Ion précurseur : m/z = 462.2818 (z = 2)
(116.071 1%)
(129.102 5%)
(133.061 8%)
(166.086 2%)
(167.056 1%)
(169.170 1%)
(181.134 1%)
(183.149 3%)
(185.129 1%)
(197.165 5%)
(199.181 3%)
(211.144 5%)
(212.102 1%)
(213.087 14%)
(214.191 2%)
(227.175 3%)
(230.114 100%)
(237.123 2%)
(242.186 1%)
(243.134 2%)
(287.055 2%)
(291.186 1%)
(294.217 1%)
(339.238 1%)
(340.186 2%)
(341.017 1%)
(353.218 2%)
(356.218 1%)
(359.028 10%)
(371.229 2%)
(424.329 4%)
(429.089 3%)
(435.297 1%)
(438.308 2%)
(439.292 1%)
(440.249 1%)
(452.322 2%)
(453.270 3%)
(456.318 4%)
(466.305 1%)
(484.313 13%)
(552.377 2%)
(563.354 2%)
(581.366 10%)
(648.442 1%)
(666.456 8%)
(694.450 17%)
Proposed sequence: KIEIPLPN
Est. probability: 0.99
Chemical formula: C43H74N10O12
Precursor error: +0.3 ppm
Cleavages seen: 6 of 7
Observed mass: 922.549 Da
Cleavage: one end was not made by the enzyme
Order not shown by the fragments: K1-I2
Identified fragments: 230.114 y2 | 694.450 b6 | 213.087 y2-NH3 | 484.313 b4 | 581.366 b5 | 666.456 a6 | 133.061 y1 | 211.144 int(IP) | 456.318 a4 | 183.149 int(IP-CO) | 453.270 int(IEIP) | 371.229 b3 | 243.134 int(IE) | 214.191 a2 | 340.186 int(EIP) | 353.218 b3-H2O | 563.354 b5-H2O | 466.305 b4-H2O | 356.218 int(IEI) | 212.102 y2-H2O | 440.249 y4 | 242.186 b2 | 291.186 b5 2+

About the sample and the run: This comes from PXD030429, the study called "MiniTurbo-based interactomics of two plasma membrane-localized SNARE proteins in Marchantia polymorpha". The sample was taken from Marchantia polymorpha. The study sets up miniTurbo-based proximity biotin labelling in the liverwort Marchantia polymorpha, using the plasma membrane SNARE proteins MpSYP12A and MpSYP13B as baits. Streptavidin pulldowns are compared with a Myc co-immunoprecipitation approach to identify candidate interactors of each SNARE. Digestion enzyme: trypsin. Acquisition: HCD on Q Exactive.